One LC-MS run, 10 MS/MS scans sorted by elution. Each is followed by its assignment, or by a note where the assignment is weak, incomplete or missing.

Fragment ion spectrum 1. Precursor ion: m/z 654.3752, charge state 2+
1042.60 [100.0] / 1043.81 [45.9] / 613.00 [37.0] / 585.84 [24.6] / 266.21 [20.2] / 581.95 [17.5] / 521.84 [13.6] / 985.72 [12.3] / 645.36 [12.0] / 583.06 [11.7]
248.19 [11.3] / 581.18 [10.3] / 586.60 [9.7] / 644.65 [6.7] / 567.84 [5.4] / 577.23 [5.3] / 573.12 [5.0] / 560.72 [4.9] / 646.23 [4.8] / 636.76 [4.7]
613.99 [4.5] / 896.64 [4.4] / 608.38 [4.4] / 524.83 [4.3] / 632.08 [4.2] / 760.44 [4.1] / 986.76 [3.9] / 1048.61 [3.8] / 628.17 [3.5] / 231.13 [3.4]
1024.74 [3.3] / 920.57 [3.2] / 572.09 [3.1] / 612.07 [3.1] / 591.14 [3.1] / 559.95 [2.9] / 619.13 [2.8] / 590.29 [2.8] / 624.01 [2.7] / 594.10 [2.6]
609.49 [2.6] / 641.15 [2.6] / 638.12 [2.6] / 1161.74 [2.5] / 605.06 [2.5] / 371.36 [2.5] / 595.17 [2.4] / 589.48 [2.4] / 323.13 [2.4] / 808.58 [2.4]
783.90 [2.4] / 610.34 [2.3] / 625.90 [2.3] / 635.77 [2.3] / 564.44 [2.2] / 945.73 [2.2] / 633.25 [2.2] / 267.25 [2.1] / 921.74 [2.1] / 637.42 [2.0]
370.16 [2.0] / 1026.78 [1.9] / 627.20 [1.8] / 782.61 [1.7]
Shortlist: {"HKPK[Carbamidomethyl]ATAEQLK": 0.55, "HKPKATAE[Carbamidomethyl]QLK": 0.15, "something unlisted": 0.30}
The doubt is over which residue is modified.
Observed mass: 1306.736 Da
Annotated peaks, taking the likeliest candidate: 760.44 -> y7, 1042.60 -> y9, 521.84 -> y9^2+, 585.84 -> y10^2+, 266.21 -> b2, 920.57 -> b8, 1048.61 -> b9, 1161.74 -> b10, 581.18 -> b10^2+, 370.16 -> y3-18, 248.19 -> b2-18, 645.36 -> prec-18^2+, 921.74 -> b8 13C

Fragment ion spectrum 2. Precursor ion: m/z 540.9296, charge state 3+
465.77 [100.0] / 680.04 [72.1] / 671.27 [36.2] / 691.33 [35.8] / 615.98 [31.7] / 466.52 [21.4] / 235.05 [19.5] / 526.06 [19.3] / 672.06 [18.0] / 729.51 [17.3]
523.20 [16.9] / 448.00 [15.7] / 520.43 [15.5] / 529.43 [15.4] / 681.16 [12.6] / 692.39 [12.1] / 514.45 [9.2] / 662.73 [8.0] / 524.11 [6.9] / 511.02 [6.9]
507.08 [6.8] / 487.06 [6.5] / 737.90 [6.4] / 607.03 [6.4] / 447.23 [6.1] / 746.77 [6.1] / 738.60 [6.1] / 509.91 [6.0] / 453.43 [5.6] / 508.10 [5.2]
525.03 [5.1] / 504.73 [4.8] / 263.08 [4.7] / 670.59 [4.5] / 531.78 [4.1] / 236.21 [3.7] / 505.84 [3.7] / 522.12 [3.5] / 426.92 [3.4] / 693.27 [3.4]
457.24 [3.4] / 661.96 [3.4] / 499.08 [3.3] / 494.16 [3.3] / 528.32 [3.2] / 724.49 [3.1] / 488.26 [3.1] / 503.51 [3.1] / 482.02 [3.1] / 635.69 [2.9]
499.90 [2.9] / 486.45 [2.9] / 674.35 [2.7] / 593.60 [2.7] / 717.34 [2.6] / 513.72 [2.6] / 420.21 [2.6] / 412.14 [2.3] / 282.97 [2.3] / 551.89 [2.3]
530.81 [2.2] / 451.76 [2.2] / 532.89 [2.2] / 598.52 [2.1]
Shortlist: {"YVQK[Carbamidomethyl]DGRHC[Carbamidomethyl]C[Carbamidomethyl]LK": 0.65, "YVQKD[Carbamidomethyl]GRHC[Carbamidomethyl]C[Carbamidomethyl]LK": 0.10, "something unlisted": 0.25}
The doubt is over which residue is modified.
Observed mass: 1619.767 Da
Annotated peaks, taking the likeliest candidate: 420.21 -> y3, 717.34 -> y5, 465.77 -> y7^2+, 523.20 -> y8^2+, 615.98 -> y9^2+, 680.04 -> y10^2+, 729.51 -> y11^2+, 263.08 -> b2, 691.33 -> b5, 514.45 -> y8-18^2+, 235.05 -> a2, 692.39 -> b5 13C

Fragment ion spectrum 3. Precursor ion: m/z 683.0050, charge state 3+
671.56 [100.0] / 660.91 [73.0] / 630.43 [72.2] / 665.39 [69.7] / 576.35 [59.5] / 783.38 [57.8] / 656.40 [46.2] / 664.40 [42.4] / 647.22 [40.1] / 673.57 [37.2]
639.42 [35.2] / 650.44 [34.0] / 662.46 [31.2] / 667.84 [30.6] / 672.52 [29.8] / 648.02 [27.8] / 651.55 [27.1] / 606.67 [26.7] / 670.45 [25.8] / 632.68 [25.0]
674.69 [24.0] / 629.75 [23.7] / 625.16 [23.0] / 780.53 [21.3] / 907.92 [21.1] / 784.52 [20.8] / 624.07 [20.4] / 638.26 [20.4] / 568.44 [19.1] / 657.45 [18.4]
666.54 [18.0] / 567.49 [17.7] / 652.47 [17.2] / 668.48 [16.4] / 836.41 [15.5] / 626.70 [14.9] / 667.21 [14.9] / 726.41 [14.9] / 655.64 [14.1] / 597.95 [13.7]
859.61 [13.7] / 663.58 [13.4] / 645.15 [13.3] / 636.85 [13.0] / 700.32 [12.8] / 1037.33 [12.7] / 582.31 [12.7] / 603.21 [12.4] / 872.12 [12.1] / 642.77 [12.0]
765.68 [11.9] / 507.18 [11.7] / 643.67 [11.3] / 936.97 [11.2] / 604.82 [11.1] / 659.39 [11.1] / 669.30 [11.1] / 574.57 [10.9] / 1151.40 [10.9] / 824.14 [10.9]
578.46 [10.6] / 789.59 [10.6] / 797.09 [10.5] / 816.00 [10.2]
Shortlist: {"[Carbamidomethyl]-AGSRYEDSNNLGTSHLLR": 0.30, "AGSRYED[Carbamidomethyl]SNNLGTSHLLR": 0.20, "AGSRYE[Carbamidomethyl]DSNNLGTSHLLR": 0.20, "something unlisted": 0.30}
The doubt is over which residue is modified.
Observed mass: 2045.993 Da
Annotated peaks, taking the likeliest candidate: 726.41 -> y6, 783.38 -> y7, 606.67 -> y11^2+, 836.41 -> b7, 1037.33 -> b9, 1151.40 -> b10, 576.35 -> b10^2+, 824.14 -> b15^2+, 936.97 -> b17^2+, 784.52 -> y7 13C

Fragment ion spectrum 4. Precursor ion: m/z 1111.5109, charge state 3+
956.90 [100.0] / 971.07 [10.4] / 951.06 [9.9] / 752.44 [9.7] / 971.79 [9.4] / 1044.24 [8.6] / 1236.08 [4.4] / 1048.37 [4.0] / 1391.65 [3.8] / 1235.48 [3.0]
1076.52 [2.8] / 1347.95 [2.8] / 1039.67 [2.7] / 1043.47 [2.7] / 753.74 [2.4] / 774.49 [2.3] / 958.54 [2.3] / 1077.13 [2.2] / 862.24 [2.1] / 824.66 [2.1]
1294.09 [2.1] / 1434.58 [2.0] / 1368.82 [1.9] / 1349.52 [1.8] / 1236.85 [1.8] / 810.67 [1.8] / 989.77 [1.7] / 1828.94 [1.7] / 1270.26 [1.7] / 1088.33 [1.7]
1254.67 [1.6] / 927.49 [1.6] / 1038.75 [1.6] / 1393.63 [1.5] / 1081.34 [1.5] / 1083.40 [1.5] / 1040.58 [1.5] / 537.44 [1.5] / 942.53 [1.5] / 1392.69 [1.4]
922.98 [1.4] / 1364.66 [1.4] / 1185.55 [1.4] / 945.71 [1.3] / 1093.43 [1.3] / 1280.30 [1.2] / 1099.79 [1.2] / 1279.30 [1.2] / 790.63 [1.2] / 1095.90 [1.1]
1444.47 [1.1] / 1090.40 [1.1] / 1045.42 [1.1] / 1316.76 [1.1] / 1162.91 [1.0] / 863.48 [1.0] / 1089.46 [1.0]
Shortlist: {"SDFDPGQDTYQHPPKDSSGQ[Deamidated]RVDVSPTSQR": 0.30, "SDFDPGQDTYQHPPKDSSGQRVDVSPTSQR via the M+1 peak": 0.20, "SDFDPGQDTYQHPPKDSSGQRVDVSPTSQ[Deamidated]R": 0.10, "SDFDPGQDTYQHPPKDSSGQR[Deamidated]VDVSPTSQR": 0.05, "something unlisted": 0.35}
Observed mass: 3331.511 Da
Annotated peaks, taking the likeliest candidate: 774.49 -> y7, 971.07 -> y18^2+, 1236.08 -> y22^2+, 824.66 -> y22^3+, 1294.09 -> y23^2+, 956.90 -> y26^3+, 1044.24 -> y28^3+, 862.24 -> b8, 1391.65 -> b12, 958.54 -> b17^2+, 951.06 -> y26-18^3+, 1392.69 -> b12 13C

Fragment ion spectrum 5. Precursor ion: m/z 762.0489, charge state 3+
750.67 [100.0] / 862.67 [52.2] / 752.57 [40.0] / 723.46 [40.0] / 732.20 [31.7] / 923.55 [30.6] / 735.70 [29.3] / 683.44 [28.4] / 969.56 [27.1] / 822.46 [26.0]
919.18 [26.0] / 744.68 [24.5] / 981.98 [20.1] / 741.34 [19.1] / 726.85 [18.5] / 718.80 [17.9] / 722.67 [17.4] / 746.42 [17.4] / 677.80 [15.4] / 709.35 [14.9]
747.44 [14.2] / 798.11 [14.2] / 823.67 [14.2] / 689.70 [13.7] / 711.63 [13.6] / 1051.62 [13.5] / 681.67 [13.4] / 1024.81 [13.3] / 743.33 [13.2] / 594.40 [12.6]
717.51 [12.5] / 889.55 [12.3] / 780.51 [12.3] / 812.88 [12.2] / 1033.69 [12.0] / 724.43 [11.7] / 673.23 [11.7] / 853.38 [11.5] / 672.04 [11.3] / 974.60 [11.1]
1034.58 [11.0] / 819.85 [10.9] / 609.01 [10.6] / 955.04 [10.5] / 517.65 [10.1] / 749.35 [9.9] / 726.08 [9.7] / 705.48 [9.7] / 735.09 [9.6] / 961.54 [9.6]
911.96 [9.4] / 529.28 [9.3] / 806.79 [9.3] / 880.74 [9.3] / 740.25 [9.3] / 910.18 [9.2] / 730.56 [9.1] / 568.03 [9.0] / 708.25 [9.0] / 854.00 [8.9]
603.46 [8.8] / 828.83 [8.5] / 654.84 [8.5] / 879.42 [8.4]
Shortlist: {"FAQTLEK[Carbamidomethyl]VC[Carbamidomethyl]VQTVESGAMTK": 0.55, "FAQTLE[Carbamidomethyl]KVC[Carbamidomethyl]VQTVESGAMTK": 0.15, "something unlisted": 0.30}
The doubt is over which residue is modified.
Observed mass: 2283.125 Da
Annotated peaks, taking the likeliest candidate: 594.40 -> y6, 723.46 -> y7, 822.46 -> y8, 923.55 -> y9, 1051.62 -> y10, 798.11 -> y14^2+, 862.67 -> y15^2+, 919.18 -> y16^2+, 969.56 -> y17^2+, 1033.69 -> y18^2+, 974.60 -> b8, 681.67 -> b11^2+, 732.20 -> b12^2+, 889.55 -> b15^2+, 705.48 -> y13^2+ or y7-18, 724.43 -> y7 13C

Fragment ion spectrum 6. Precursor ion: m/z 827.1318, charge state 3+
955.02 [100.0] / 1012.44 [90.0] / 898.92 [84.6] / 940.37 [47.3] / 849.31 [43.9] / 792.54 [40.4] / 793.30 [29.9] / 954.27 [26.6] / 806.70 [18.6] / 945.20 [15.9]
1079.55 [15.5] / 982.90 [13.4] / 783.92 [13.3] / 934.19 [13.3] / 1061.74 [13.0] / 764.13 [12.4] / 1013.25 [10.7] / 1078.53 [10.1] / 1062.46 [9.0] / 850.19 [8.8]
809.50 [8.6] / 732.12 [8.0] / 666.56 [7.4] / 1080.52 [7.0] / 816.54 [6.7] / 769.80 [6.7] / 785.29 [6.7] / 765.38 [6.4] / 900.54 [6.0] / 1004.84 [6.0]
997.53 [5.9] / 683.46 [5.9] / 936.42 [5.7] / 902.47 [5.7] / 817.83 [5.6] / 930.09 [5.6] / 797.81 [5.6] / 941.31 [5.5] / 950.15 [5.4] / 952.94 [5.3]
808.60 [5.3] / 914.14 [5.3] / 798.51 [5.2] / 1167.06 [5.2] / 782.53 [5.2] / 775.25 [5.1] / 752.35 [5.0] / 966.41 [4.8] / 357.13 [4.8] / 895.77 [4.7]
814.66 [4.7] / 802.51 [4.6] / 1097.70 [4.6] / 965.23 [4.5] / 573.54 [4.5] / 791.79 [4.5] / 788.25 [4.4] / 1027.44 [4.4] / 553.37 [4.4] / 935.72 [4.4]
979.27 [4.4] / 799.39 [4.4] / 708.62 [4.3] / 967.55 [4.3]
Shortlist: {"VGEAVNLVIPFQGKPRPELTWK via the M+1 peak": 0.80, "something unlisted": 0.20}
Observed mass: 2478.374 Da (M+1 peak)
Annotated peaks: 792.54 -> y13^2+, 849.31 -> y14^2+, 898.92 -> y15^2+, 955.02 -> y16^2+, 1012.44 -> y17^2+, 1061.74 -> y18^2+, 357.13 -> b4, 683.46 -> b7, 782.53 -> b8, 783.92 -> y13-17^2+ or y13-18^2+

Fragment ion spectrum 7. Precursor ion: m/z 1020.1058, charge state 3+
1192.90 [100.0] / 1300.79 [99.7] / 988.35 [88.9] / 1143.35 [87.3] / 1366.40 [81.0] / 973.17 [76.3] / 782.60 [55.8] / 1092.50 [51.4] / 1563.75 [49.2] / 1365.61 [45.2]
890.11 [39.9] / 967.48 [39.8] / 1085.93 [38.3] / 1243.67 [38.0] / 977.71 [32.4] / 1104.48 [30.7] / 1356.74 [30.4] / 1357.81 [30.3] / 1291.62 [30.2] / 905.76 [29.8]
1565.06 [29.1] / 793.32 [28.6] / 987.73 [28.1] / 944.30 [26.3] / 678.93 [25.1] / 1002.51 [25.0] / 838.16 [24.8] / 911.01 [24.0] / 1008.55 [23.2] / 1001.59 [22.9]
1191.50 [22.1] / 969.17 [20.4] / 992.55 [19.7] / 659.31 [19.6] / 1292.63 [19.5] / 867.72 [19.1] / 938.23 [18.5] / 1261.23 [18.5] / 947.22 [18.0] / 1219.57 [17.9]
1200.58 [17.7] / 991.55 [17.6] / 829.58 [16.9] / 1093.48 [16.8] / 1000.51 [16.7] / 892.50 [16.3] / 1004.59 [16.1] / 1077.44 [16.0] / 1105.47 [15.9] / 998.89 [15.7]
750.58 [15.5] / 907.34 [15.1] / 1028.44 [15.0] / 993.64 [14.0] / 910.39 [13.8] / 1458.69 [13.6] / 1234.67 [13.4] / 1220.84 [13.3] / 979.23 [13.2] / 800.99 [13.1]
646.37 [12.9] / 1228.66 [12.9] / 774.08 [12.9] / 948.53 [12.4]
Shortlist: {"[Carbamyl]-VSVMNTVDTSHEDMIHDAQMDYYGTR": 0.35, "something unlisted": 0.65}
Observed mass: 3057.296 Da
Annotated peaks: 659.31 -> y5, 1104.48 -> y9, 1219.57 -> y10, 1356.74 -> y11, 678.93 -> y11^2+, 991.55 -> y16^2+, 1085.93 -> y18^2+, 1192.90 -> y20^2+, 1365.61 -> y23^2+, 911.01 -> y23^3+, 973.17 -> y25^3+, 1200.58 -> b21^2+, 969.17 -> b17-18^2+, 1004.59 -> b18-18^2+, 800.99 -> y13^2+ or b21^3+, 1143.35 -> b20^2+ or y19^2+, 1458.69 -> b13 or y25^2+, 1105.47 -> y9 13C, 1357.81 -> y11 13C

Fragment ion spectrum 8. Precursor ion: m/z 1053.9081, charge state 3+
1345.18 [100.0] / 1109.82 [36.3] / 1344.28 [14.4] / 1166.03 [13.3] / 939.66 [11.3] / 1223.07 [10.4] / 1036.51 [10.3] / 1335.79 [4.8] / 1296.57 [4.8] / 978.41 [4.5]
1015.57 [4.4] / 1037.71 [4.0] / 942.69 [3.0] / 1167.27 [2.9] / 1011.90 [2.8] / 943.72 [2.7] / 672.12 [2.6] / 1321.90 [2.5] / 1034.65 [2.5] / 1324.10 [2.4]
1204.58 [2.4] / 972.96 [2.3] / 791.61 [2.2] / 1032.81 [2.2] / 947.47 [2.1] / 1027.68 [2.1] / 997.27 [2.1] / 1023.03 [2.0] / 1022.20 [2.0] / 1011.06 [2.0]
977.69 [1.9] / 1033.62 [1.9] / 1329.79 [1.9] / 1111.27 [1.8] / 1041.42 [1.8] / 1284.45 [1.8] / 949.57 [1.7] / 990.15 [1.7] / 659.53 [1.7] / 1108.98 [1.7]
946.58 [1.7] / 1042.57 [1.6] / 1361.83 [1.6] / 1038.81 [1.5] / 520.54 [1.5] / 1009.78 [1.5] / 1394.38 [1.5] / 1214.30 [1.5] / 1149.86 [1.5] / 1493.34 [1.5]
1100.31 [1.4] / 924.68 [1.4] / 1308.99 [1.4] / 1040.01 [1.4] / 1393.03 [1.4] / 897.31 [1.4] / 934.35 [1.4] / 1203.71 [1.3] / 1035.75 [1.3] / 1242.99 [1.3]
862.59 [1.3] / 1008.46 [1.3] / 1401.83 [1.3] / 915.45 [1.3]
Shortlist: no peptide assigned
Observed mass: 3158.702 Da

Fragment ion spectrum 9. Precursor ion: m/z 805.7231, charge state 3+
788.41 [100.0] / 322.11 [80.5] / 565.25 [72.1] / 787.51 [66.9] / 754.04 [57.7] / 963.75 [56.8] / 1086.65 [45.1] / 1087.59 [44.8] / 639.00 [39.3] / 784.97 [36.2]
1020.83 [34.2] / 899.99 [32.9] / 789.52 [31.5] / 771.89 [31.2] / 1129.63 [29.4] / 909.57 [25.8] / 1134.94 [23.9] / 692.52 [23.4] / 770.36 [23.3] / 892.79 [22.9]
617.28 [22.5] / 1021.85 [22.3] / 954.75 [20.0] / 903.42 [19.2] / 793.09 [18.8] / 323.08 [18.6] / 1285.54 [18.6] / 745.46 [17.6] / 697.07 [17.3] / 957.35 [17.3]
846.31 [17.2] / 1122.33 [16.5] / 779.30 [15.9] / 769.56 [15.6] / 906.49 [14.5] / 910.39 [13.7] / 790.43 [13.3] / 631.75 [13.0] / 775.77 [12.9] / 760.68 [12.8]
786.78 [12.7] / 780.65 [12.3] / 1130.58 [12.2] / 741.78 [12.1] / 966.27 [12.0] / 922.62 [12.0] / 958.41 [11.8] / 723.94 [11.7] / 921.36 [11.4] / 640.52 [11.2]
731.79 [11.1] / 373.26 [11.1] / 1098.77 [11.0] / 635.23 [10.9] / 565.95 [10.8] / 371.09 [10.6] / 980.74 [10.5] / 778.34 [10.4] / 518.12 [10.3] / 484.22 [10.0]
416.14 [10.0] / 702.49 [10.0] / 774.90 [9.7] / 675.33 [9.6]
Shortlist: {"DFLLGAYQTEFPEGPTEQLMK via the M+1 peak": 0.50, "DFLLGAYQ[Deamidated]TEFPEGPTEQLMK": 0.40}
The extra dalton could be deamidation or an isotope peak.
Observed mass: 2414.147 Da (M+1 peak)
Annotated peaks, taking the likeliest candidate: 846.31 -> y7, 903.42 -> y8, 1129.63 -> y10, 565.25 -> y10^2+, 639.00 -> y11^2+, 754.04 -> y13^2+, 963.75 -> y17^2+, 617.28 -> b6, 1285.54 -> b11, 784.97 -> b14^2+, 373.26 -> y3-18, 1130.58 -> y10 13C

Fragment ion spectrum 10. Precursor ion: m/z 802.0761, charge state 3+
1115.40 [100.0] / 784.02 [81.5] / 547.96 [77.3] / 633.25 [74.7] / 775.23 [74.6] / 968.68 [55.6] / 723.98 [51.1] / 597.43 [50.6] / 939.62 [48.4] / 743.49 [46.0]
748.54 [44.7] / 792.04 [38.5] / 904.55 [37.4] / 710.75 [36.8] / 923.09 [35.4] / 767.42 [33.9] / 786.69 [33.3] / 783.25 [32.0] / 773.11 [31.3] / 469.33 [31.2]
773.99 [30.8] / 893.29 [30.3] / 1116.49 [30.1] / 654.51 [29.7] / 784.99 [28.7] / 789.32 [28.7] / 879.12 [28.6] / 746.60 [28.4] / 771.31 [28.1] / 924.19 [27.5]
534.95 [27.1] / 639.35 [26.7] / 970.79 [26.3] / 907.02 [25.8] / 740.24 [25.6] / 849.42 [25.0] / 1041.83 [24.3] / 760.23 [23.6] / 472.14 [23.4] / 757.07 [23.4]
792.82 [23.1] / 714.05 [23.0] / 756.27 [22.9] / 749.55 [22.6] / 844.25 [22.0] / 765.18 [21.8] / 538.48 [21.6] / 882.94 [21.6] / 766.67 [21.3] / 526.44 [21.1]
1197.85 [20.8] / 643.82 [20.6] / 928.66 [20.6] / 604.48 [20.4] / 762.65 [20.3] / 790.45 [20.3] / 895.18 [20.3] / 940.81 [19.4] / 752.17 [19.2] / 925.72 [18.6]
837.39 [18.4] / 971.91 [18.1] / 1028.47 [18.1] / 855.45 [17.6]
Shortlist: no confident match
Observed mass: 2403.206 Da

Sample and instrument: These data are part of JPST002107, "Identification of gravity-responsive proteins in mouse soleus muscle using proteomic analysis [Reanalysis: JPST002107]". Sample species: Mus musculus. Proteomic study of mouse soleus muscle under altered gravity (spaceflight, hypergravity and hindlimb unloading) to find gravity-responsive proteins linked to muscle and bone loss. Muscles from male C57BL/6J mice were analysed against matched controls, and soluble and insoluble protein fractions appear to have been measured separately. Enzymatic digestion was performed using trypsin. How were the spectra acquired? On LTQ Orbitrap Elite, using CID. Fragment m/z values are accurate only to about 0.5.